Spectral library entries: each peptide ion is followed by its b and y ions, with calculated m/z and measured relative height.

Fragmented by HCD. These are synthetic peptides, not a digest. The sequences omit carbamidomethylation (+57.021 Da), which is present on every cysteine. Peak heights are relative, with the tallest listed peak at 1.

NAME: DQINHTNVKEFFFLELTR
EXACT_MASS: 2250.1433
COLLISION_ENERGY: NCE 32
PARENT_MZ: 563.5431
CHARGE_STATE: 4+
175.119 0.204 "y1+"
244.093 0.217 "b2+"
276.167 0.179 "y2+"
316.192 0.048 "y5++"
357.177 0.026 "b3+"
389.251 0.494 "y3+"
471.220 0.019 "b4+"
518.293 1.000 "y4+"
590.291 0.068 "b10++"
594.318 0.017 "y14+++"
631.377 0.482 "y5+"
663.826 0.073 "b11++"
665.364 0.025 "y10++"
670.027 0.027 "y16+++"
709.326 0.041 "b6+"
737.360 0.133 "b12++"
778.446 0.115 "y6+"
810.894 0.064 "b13++"
822.443 0.018 "y13++"
823.369 0.056 "b7+"
867.436 0.040 "b14++"
922.438 0.253 "b8+"
925.514 0.038 "y7+"
1050.533 0.024 "b9+"
1179.575 0.024 "b10+"
1201.625 0.019 "y9+"
$$$$

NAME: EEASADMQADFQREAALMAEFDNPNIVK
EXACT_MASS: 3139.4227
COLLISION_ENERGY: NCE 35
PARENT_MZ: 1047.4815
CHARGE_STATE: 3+
147.113 0.347 "y1+"
246.181 0.374 "y2+"
259.092 0.863 "b2+"
330.130 0.254 "b3+"
359.265 0.218 "y3+"
417.162 0.115 "b4+"
473.308 0.116 "y4+"
488.199 0.086 "b5+"
570.361 1.000 "y5+"
603.226 0.114 "b6+"
684.404 0.363 "y6+"
799.431 0.166 "y7+"
840.352 0.033 "b15++"
946.499 0.230 "y8+"
1146.579 0.220 "y10+"
1277.620 0.143 "y11+"
1390.703 0.043 "y12+"
$$$$

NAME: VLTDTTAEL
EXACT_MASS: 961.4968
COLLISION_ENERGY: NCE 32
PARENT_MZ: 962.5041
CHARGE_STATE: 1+
213.160 1.000 "b2+"
314.207 0.411 "b3+"
429.234 0.526 "b4+"
530.282 0.459 "b5+"
702.367 0.309 "b7+"
$$$$

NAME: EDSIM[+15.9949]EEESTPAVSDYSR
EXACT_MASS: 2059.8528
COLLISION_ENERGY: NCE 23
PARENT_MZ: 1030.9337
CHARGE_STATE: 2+
175.119 0.037 "y1+"
262.151 0.052 "y2+"
332.109 0.028 "b3+"
425.214 0.044 "y3+"
445.193 0.035 "b4+"
540.241 0.065 "y4+"
592.228 0.070 "b5+"
627.273 0.536 "y5+"
721.271 0.061 "b6+"
726.342 0.104 "y6+"
797.379 0.026 "y7+"
808.841 0.097 "y14++"
850.313 0.090 "b7+"
865.383 0.033 "y15++"
894.432 1.000 "y8+"
908.899 0.046 "y16++"
979.356 0.136 "b8+"
995.479 0.182 "y9+"
1066.388 0.077 "b9+"
1082.511 0.240 "y10+"
1167.436 0.183 "b10+"
1211.554 0.147 "y11+"
1335.526 0.026 "b12+"
1340.596 0.096 "y12+"
1434.594 0.096 "b13+"
1469.639 0.075 "y13+"
1521.626 0.013 "b14+"
1616.674 0.041 "y14+"
$$$$

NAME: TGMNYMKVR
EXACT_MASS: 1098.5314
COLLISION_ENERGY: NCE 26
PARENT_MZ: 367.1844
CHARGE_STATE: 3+
159.076 0.079 "b2+"
175.119 0.103 "y1+"
274.187 0.080 "y2+"
348.697 0.075 "y5++"
402.282 0.156 "y3+"
405.718 0.319 "y6++"
471.238 0.328 "y7++"
499.749 1.000 "y8++"
533.323 0.198 "y4+"
696.386 0.216 "y5+"
810.429 0.234 "y6+"
$$$$

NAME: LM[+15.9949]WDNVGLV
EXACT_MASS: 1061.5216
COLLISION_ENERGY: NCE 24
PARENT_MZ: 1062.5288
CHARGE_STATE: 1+
261.127 0.215 "b2+"
447.206 0.129 "b3+"
501.303 0.092 "y5+"
562.233 0.124 "b4+"
676.276 0.318 "b5+"
775.344 1.000 "b6+"
802.409 0.150 "y7+"
832.366 0.237 "b7+"
945.450 0.224 "b8+"
$$$$

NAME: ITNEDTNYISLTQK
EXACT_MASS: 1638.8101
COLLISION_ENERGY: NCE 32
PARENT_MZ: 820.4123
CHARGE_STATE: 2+
147.113 0.108 "y1+"
215.139 0.263 "b2+"
275.171 0.159 "y2+"
329.182 0.071 "b3+"
376.219 0.588 "y3+"
458.225 0.051 "b4+"
489.303 0.242 "y4+"
573.251 0.044 "b5+"
576.335 1.000 "y5+"
689.419 0.503 "y6+"
763.870 0.007 "y13++"
852.483 0.316 "y7+"
951.405 0.048 "b8+"
966.525 0.267 "y8+"
1067.573 0.337 "y9+"
1151.521 0.008 "b10+"
1182.600 0.402 "y10+"
1311.643 0.193 "y11+"
1425.686 0.215 "y12+"
1493.712 0.007 "b13+"
1526.733 0.066 "y13+"
$$$$